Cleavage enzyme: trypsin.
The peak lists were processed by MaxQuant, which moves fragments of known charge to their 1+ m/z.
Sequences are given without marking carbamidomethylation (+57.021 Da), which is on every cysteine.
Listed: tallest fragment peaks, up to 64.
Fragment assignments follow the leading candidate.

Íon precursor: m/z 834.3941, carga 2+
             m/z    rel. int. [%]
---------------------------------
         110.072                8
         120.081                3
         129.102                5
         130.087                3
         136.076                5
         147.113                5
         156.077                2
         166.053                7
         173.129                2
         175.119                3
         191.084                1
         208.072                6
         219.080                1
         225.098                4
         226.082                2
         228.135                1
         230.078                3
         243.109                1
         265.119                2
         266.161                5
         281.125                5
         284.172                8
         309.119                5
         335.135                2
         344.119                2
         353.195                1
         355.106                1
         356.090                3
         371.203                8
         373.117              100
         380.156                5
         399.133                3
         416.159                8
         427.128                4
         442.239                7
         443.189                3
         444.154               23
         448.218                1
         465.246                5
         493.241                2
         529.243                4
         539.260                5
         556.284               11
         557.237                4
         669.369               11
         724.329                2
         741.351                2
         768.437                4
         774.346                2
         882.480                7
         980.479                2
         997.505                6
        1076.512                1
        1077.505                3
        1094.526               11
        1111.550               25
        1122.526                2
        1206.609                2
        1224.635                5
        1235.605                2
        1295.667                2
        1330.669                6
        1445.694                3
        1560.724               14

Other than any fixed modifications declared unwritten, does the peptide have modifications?
Yes. The peptide carries the following: cyclisation to pyroglutamate on the N-terminus and oxidation on M3.

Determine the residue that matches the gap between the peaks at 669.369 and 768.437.
Observed difference: 99.068. Matching residue: valine (V). Residue mass: 99.068.

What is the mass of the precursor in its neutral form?
1666.774 Da, found by subtracting 1.00728 from the m/z and multiplying the difference by 2.

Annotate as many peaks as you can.
147.113 y1 | 284.172 y2 | 371.203 y3 | 442.239 y4 | 556.284 y5 | 669.369 y6 | 768.437 y7 | 882.480 y8 | 997.505 y9 | 1111.550 y10 | 1224.635 y11 | 1295.667 y12 | 226.082 b2 | 373.117 b3 | 444.154 b4 | 557.237 b5 | 129.102 y1-H2O | 130.087 y1-NH3 | 266.161 y2-H2O | 353.195 y3-H2O | 539.260 y5-NH3 | 980.479 y9-NH3 | 1094.526 y10-NH3 | 208.072 b2-H2O | 309.119 b3-CH4SO | 355.106 b3-H2O | 356.090 b3-NH3 | 380.156 b4-CH4SO | 427.128 b4-NH3 | 493.241 b5-CH4SO | 416.159 a4 | 529.243 a5 | 191.084 internal M(ox)A-CO | 219.080 internal M(ox)A | 225.098 internal SH | 228.135 internal IN | 230.078 internal ND | 344.119 internal NDN | 443.189 internal NDNV | 110.072 imm(H)

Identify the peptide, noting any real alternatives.
(pyro)-QNM(ox)AINDNVLNASHK (prob. 0.99)

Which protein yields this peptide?
GDP-L-fucose synthase (SFRICE_009612, A0A2H1WUG7, Spodoptera frugiperda), residues 138 to 152 (not unique: other genes encoding it, 1).

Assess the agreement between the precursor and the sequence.
Theoretical m/z = 834.3939, thus error = +0.2 ppm.

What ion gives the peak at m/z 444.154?
Peak at m/z 444.154, assigned b4: the first 4 residues (QNMA), charge 1+.